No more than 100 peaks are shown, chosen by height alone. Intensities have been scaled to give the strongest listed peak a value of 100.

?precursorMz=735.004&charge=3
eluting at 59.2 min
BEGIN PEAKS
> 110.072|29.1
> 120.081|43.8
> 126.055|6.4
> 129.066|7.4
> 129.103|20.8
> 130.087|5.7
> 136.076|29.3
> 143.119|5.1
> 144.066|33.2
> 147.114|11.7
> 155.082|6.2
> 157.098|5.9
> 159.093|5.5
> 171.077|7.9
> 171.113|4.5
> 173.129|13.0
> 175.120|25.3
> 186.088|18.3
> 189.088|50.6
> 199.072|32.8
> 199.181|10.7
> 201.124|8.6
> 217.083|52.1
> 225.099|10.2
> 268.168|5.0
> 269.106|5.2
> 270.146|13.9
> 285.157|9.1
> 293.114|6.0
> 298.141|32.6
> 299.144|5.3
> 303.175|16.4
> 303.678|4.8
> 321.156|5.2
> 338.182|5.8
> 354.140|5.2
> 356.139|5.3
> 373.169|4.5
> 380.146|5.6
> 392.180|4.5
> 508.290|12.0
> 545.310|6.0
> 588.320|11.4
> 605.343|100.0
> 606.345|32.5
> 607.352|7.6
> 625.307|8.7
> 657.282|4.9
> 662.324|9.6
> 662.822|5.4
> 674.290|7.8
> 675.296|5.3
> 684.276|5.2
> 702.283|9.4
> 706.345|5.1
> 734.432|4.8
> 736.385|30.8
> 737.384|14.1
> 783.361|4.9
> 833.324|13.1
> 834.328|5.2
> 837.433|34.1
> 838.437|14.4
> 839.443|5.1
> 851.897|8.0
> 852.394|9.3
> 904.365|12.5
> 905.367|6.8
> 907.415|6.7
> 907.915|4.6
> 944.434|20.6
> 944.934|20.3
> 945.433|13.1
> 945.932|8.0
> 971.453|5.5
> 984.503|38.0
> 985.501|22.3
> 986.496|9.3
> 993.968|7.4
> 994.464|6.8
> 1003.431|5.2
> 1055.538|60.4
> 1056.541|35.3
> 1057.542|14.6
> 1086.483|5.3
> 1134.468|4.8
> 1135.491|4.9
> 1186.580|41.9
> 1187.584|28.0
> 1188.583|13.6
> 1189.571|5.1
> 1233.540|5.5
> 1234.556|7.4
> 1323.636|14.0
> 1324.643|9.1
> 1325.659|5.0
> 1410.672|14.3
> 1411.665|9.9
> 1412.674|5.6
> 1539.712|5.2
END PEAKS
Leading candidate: DTVGQYESHMAFTMPGLYR (0.99)
Chemical formula: C97H143N25O30S2
Monoisotopic mass: 2201.9874 Da
Share of listed intensity explained: 79%
Order not fixed by the main ion series: D1-T2, G4-Q5, T13-M14, G16-L17
Labelled peaks: 110.072 H immonium; 120.081 F immonium; 129.103 int VG-CO; 136.076 Y immonium; 143.119 int GL-CO; 155.082 int PG; 157.098 int VG; 171.113 int GL; 173.129 int TV-CO; 175.120 y(1); 186.088 int GQ; 189.088 a(2); 199.072 b(2)-H2O; 201.124 int TV; 217.083 b(2); 225.099 int SH; 268.168 int PGL; 269.106 int HM; 285.157 int VGQ; 293.114 int YE; 298.141 b(3)-H2O; 299.144 b(3)-H2O isotope; 303.175 y(5)^2+; 303.678 y(5)^2+ isotope; 321.156 y(2)-NH3; 338.182 y(2); 354.140 int ESH; 356.139 int SHM; 380.146 int YES; 508.290 y(4); 588.320 y(5)-NH3; 605.343 y(5); 606.345 y(5) isotope; 607.352 y(5) 2nd isotope; 662.324 y(11)^2+; 662.822 y(11)^2+ isotope; 837.433 y(7); 838.437 y(7) isotope; 839.443 y(7) 2nd isotope; 851.897 y(14)^2+; 852.394 y(14)^2+ isotope; 907.415 y(15)-NH3^2+; 907.915 y(15)-NH3^2+ isotope; 944.434 y(16)^2+; 944.934 y(16)^2+ isotope; 945.433 y(16)^2+ 2nd isotope; 945.932 y(16)^2+ 3rd isotope; 984.503 y(8); 985.501 y(8) isotope; 986.496 y(8) 2nd isotope; 993.968 y(17)^2+; 994.464 y(17)^2+ isotope; 1055.538 y(9); 1056.541 y(9) isotope; 1057.542 y(9) 2nd isotope; 1186.580 y(10); 1187.584 y(10) isotope; 1188.583 y(10) 2nd isotope; 1323.636 y(11); 1324.643 y(11) isotope; 1410.672 y(12); 1411.665 y(12) isotope; 1412.674 y(12) 2nd isotope; 1539.712 y(13)

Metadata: Enzyme: trypsin. Fragmentation by HCD.